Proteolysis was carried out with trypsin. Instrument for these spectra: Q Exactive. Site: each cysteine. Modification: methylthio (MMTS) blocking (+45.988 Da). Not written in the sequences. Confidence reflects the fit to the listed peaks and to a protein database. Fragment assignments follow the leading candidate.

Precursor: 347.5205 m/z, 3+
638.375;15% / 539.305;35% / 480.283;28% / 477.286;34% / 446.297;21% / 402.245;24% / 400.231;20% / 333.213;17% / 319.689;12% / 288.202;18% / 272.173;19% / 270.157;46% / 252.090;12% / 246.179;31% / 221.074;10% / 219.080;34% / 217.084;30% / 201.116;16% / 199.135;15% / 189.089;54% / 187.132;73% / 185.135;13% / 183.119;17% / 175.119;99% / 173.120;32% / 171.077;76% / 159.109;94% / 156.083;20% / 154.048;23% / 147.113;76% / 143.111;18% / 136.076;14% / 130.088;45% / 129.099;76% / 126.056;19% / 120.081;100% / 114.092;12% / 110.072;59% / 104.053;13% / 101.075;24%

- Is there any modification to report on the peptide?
  No, there is none to report.

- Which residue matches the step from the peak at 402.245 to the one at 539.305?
  The gap comes to 137.060. The residue that fits is histidine (H), residue mass 137.059.

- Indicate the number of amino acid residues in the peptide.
  The peptide has 9 residues.

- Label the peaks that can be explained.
  y1	175.119
imm(H)	110.072
y4^2	270.157
y4	539.305
y3	402.245
y2	288.202
y5	638.375
y5^2	319.689

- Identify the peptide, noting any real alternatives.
  * SVTDVHNLR | 99%